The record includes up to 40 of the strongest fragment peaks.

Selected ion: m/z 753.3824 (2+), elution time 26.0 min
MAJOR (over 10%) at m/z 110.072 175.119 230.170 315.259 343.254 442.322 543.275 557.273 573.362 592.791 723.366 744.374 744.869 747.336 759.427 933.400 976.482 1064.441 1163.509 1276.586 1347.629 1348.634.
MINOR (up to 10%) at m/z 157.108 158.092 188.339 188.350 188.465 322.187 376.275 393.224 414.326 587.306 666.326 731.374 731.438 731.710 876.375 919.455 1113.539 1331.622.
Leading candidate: [+229.1629]-IVMGEC[+57.0215]GHAFR
Assignment confidence: 0.99
Other possibilities: none
Modifications: a TMT 6/10/11-plex tag on the N-terminus and carbamidomethylation on C6 | Monoisotopic mass: 1504.7482 Da | Error: +1.4 ppm | Backbone bonds with an ion: 10 of 10 | Organism: Oceanidesulfovibrio marinus | Measured neutral mass: 1504.750 Da
Peaks accounted for: 110.072 immonium H, 157.108 y1-H2O+, 158.092 y1-NH3+, 175.119 y1+, 230.170 tag ion, 315.259 a1+, 322.187 y2+, 343.254 b1+, 393.224 y3+, 414.326 a2+, 442.322 b2+, 557.273 b8++, 573.362 b3+, 587.306 y5+, 592.791 b9++, 666.326 b10++, 744.374 prec-H2O++, 744.869 prec-NH3++, 747.336 y6+, 759.427 b5+, 876.375 y7+, 919.455 b6+, 933.400 y8+, 976.482 b7+, 1064.441 y9+, 1113.539 b8+, 1163.509 y10+

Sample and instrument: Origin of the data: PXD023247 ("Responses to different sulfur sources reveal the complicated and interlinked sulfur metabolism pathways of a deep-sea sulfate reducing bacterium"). The sample under study is from Oceanidesulfovibrio marinus. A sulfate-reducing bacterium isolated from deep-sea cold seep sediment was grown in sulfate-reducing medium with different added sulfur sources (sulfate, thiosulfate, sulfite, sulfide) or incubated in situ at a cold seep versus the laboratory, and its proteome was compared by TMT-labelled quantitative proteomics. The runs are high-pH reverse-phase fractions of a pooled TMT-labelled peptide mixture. Sample conditions: run type: fraction series; strain: CS1; material: cells. Protein digestion was performed with trypsin. Instrument = Q Exactive Plus; fragmentation = HCD.